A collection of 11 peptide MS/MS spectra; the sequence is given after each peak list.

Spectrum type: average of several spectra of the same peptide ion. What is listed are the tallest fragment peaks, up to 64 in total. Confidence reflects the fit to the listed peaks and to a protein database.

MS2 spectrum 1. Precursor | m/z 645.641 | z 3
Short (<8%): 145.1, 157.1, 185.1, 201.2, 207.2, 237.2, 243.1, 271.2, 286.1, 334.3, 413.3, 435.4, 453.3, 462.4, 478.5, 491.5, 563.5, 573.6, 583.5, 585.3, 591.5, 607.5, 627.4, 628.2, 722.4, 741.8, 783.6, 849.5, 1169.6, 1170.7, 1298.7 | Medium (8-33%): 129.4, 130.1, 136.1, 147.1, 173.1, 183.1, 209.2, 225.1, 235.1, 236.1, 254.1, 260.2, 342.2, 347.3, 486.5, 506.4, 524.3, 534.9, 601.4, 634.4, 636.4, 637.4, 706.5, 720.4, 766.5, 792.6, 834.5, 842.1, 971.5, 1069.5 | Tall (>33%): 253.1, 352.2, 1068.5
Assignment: DHVTALETPHNEEDSLK
Reliability: 0.99
Residues the ladder does not order: D1-H2
Assignments:
* 253.1 = b_2
* 1068.5 = y_9
* 352.2 = b_3
* 235.1 = b_2-H2O
* 147.1 = y_1
* 534.9 = y_9²⁺
* 834.5 = y_7
* 486.5 = y_8²⁺
* 792.6 = y_14²⁺
* 1069.5 = y_9+i
* 225.1 = a_2
* 971.5 = y_8
* 347.3 = y_3
* 842.1 = y_15²⁺
* 130.1 = y_1-NH3
* 524.3 = b_5
* 706.5 = y_12²⁺
* 766.5 = b_7
* 260.2 = y_2
* 720.4 = y_6
* 506.4 = b_5-H2O
* 334.3 = b_3-H2O
* 585.3 = y_10²⁺
* 1298.7 = y_11
* 783.6 = y_14-H2O²⁺
* 741.8 = y_13²⁺
* 453.3 = b_4
* 1169.6 = y_10
* 462.4 = y_4
* 591.5 = y_5
* 243.1 = y_2-NH3
* 1170.7 = y_10+i
* 849.5 = b_8-H2O

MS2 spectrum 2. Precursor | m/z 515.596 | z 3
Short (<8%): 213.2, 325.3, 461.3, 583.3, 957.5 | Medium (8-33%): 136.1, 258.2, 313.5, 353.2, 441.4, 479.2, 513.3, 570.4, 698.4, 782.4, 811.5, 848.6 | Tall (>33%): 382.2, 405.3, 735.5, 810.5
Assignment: DEHFAPLFEQIAK
Reliability: 0.90
Residues the ladder does not order: D1-H3, F4-P6, E9-K13
Assignments:
* 735.5 = y_6
* 382.2 = b_3
* 405.3 = b_7²⁺
* 810.5 = b_7
* 479.2 = b_8²⁺
* 570.4 = y_5-H2O
* 848.6 = y_7
* 441.4 = y_4-H2O
* 811.5 = b_7+i
* 782.4 = a_7
* 583.3 = b_5-NH3
* 957.5 = b_8

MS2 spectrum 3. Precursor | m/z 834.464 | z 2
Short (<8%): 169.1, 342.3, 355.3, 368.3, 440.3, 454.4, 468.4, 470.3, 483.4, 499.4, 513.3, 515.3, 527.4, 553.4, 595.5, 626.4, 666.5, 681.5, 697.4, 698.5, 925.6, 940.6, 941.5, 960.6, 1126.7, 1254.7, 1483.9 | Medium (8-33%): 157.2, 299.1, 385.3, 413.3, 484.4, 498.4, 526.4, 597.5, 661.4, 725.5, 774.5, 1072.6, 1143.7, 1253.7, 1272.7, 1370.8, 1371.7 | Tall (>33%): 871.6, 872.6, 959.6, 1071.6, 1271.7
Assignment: ALLVEALSPLGEDNVK
Reliability: 0.99
Residues the ladder does not order: A1-L2, L7-S8, G11-K16
Assignments:
* 871.6 = y_8
* 1271.7 = y_12
* 1071.6 = y_10
* 872.6 = y_8+i
* 157.2 = a_2
* 661.4 = y_6
* 1272.7 = y_12+i
* 498.4 = a_5
* 597.5 = b_6
* 1072.6 = y_10+i
* 1370.8 = y_13
* 1253.7 = y_12-H2O
* 526.4 = b_5
* 1371.7 = y_13+i
* 774.5 = y_7
* 342.3 = y_3-H2O
* 940.6 = y_9-H2O
* 527.4 = b_5+i
* 1483.9 = y_14

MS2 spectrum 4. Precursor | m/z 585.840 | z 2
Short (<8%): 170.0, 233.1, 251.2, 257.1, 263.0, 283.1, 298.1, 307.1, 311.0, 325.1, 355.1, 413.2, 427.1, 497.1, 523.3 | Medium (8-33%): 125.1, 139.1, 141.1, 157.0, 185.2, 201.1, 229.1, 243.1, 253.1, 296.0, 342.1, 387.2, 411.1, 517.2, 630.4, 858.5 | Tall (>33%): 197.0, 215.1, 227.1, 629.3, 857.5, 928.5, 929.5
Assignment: ELADLLELVR
Reliability: 0.90
Residues the ladder does not order: E1-L2, D4-L5, L6-E7, L8-R10
Assignments:
* 928.5 = y_8
* 629.3 = y_5
* 215.1 = a_2
* 857.5 = y_7
* 929.5 = y_8+i
* 411.1 = b_4-H2O
* 243.1 = b_2
* 387.2 = y_3
* 858.5 = y_7+i
* 630.4 = y_5+i
* 296.0 = b_3-H2O
* 157.0 = y_1-H2O
* 257.1 = y_2-NH3

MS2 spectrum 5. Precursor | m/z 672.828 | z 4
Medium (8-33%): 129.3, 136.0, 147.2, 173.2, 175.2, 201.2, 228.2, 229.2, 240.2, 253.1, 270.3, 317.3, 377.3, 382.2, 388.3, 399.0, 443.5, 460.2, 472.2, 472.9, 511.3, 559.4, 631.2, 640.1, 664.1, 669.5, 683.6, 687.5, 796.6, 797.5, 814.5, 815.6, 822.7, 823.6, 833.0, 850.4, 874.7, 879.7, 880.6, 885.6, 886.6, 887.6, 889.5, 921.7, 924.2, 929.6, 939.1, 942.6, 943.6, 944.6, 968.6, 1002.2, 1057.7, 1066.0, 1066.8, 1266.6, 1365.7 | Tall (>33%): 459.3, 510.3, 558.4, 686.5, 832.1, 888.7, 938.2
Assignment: DHEQPQDAQC[Carbamidomethyl]RPEALVQQVAAAAR
Reliability: 0.99
Residues the ladder does not order: D1-H2, P5-D7, A8-R11, P12-A14
Assignments:
* 888.7 = b_15²⁺
* 459.3 = y_5
* 832.1 = b_14²⁺
* 558.4 = y_6
* 938.2 = b_16²⁺
* 686.5 = y_7
* 510.3 = b_4
* 388.3 = y_4
* 253.1 = b_2
* 1002.2 = b_17²⁺
* 814.5 = y_8
* 382.2 = b_3
* 796.6 = b_13²⁺ or y_8-H2O
* 460.2 = y_5+i
* 175.2 = y_1
* 968.6 = y_18-H2O²⁺
* 687.5 = y_7+i
* 559.4 = y_6+i
* 815.6 = y_8+i
* 1365.7 = b_11
* 683.6 = b_11²⁺
* 850.4 = b_7
* 317.3 = y_3
* 1066.0 = b_18²⁺
* 669.5 = y_7-NH3
* 228.2 = y_2-H2O
* 511.3 = b_4+i

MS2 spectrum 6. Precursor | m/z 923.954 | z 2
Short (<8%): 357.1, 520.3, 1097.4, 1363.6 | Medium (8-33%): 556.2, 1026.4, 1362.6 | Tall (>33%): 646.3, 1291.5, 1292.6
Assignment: AIATQAPPAMPQYSSGEK
Reliability: 0.90
Residues the ladder does not order: A1-T4, M10-K18
Assignments:
* 1291.5 = y_12
* 1292.6 = y_12+i
* 646.3 = y_12²⁺
* 1362.6 = y_13
* 556.2 = b_6
* 1026.4 = y_9
* 1363.6 = y_13+i
* 1097.4 = y_10
* 357.1 = b_4

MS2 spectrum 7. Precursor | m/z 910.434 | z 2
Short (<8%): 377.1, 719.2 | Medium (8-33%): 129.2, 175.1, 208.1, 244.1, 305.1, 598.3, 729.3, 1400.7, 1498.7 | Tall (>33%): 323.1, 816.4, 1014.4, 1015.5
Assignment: AHNPTGIDPTPEQWEK
Reliability: 0.90
Residues the ladder does not order: A1-N3, T5-D8, P9-T10, E12-K16
Assignments:
* 1014.4 = y_8
* 323.1 = b_3
* 816.4 = y_6
* 1015.5 = y_8+i
* 305.1 = b_3-H2O
* 1400.7 = y_12
* 129.2 = y_1-H2O
* 719.2 = y_5

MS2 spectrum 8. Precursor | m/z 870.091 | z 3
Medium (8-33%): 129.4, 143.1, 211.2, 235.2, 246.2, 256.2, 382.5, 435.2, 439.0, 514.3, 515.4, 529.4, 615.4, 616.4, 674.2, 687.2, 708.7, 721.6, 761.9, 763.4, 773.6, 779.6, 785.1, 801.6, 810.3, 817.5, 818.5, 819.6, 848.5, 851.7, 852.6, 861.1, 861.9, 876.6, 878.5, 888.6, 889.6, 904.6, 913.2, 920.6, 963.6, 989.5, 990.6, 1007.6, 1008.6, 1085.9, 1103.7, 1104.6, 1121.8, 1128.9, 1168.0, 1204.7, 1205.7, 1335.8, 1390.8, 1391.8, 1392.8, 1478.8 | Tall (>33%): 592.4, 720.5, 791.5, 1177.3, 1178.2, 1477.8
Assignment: AALPSSEQPHISPATNSEAQGATTSR
Reliability: 0.90
Residues the ladder does not order: S5-Q8, P9-I11, P13-N16, G21-R26
Assignments:
* 1177.3 = y_23²⁺
* 592.4 = y_6
* 791.5 = y_8
* 1477.8 = y_15
* 720.5 = y_7
* 1390.8 = y_14
* 1205.7 = y_12-NH3
* 1391.8 = y_14+i
* 920.6 = y_9
* 913.2 = y_18²⁺
* 1007.6 = y_10
* 989.5 = y_10-H2O
* 1104.6 = y_11-NH3
* 801.6 = b_16²⁺
* 1478.8 = y_15+i
* 721.6 = y_7+i
* 1204.7 = y_12-H2O
* 1103.7 = a_11
* 1128.9 = y_22²⁺
* 256.2 = b_3
* 1008.6 = y_10+i
* 143.1 = b_2

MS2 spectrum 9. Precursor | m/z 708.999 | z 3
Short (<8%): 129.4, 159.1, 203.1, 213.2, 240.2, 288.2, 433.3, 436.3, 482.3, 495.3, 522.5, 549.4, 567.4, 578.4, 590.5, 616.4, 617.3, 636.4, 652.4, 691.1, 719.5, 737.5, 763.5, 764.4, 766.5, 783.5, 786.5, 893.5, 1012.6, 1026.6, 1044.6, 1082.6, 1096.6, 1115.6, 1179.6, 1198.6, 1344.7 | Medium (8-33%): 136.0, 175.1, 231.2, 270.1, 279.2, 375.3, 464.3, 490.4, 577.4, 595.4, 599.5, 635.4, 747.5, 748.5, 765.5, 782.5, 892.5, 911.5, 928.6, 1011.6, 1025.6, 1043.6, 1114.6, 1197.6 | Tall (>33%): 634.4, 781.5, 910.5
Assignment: EQSHLGIYDATEFGSDSLR
Reliability: 0.98
Residues the ladder does not order: E1-H4
Assignments:
* 634.4 = y_6
* 781.5 = y_7
* 910.5 = y_8
* 747.5 = b_7-H2O
* 136.0 = immonium Y
* 782.5 = y_7+i
* 375.3 = y_3
* 577.4 = y_5
* 635.4 = y_6+i
* 765.5 = b_7
* 1011.6 = y_9
* 1025.6 = b_9-H2O
* 175.1 = y_1
* 1043.6 = b_9
* 1114.6 = b_10
* 748.5 = b_7-H2O+i
* 1197.6 = y_11
* 892.5 = y_8-H2O
* 595.4 = b_5
* 490.4 = y_4
* 599.5 = y_11²⁺ or b_11-H2O²⁺
* 928.6 = b_8
* 464.3 = b_4-H2O
* 652.4 = b_6
* 1044.6 = b_9+i
* 1012.6 = y_9+i
* 590.5 = y_11-H2O²⁺
* 616.4 = y_6-H2O
* 766.5 = b_7+i
* 1344.7 = b_12
* 1115.6 = b_10+i
* 522.5 = b_9²⁺
* 482.3 = b_4
* 288.2 = y_2
* 1082.6 = y_10
* 1096.6 = b_10-H2O
* 1179.6 = y_11-H2O
* 764.4 = y_7-NH3
* 763.5 = y_7-H2O
* 240.2 = b_2-H2O
* 567.4 = a_5

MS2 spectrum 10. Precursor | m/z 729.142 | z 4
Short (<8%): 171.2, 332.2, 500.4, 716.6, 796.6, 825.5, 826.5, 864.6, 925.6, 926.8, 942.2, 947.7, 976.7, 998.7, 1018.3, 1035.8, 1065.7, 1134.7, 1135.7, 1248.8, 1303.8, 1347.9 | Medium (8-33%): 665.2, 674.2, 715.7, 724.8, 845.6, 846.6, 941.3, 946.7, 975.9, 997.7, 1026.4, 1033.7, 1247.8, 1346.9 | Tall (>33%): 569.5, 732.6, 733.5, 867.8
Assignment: ESDVTHRVPIIVTGNDFSTLYAPLIR
Reliability: 0.90
Residues the ladder does not order: E1-D3, V4-R7, V8-I10, T13-D16, A22-R26
Assignments:
* 732.6 = y_6
* 867.8 = b_16²⁺
* 733.5 = y_6+i
* 569.5 = y_5
* 674.2 = b_12²⁺
* 1026.4 = b_19-H2O²⁺
* 845.6 = y_7
* 975.9 = b_18-H2O²⁺
* 941.3 = b_17²⁺
* 1033.7 = y_9
* 946.7 = y_8
* 715.7 = b_13-H2O²⁺
* 846.6 = y_7+i
* 1346.9 = b_12
* 665.2 = b_12-H2O²⁺
* 1247.8 = b_11
* 1248.8 = b_11+i
* 1347.9 = b_12+i
* 1134.7 = b_10
* 825.5 = b_7
* 947.7 = y_8+i
* 332.2 = b_3
* 1135.7 = b_10+i
* 826.5 = b_7+i

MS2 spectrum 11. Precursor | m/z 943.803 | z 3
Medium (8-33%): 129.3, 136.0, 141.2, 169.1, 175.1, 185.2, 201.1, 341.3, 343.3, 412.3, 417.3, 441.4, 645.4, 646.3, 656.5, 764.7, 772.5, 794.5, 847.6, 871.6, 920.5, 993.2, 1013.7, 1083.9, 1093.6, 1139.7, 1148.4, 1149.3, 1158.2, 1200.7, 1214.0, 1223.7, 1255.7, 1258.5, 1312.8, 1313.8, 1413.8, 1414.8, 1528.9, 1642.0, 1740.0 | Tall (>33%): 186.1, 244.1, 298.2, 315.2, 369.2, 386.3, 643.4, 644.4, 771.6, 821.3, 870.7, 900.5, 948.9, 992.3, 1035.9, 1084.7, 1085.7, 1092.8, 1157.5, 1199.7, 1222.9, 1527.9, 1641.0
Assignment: ANEAMENSSGVVINTLDALEKPELER
Reliability: 0.99
Residues the ladder does not order: A1-N2, G10-V11, P22-E23, L24-E25
Assignments:
* 643.4 = y_5
* 315.2 = b_3
* 870.7 = y_15²⁺
* 1157.5 = y_21²⁺
* 992.3 = y_18²⁺
* 1035.9 = y_19²⁺
* 948.9 = y_17²⁺
* 186.1 = b_2
* 1084.7 = y_9
* 1199.7 = y_10
* 1092.8 = y_20²⁺
* 771.6 = y_6
* 900.5 = y_7
* 1527.9 = y_13
* 369.2 = b_4-NH3
* 1222.9 = y_22²⁺
* 386.3 = b_4
* 821.3 = y_14²⁺
* 1085.7 = y_9+i
* 1641.0 = y_14
* 644.4 = y_5+i
* 298.2 = b_3-NH3
* 175.1 = y_1
* 1528.9 = y_13+i
* 764.7 = y_13²⁺
* 169.1 = b_2-NH3
* 1312.8 = y_11
* 1642.0 = y_14+i
* 1200.7 = y_10+i
* 1413.8 = y_12
* 1013.7 = y_8
* 1258.5 = y_23²⁺
* 417.3 = y_3
* 1414.8 = y_12+i
* 1313.8 = y_11+i
* 772.5 = y_6+i
* 1740.0 = y_15
* 920.5 = y_25³⁺ or y_16²⁺

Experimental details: The biological source of the sample is Zea mays. Fragmentation | HCD. Low-resolution MS/MS; allow 0.5 m/z on fragment masses.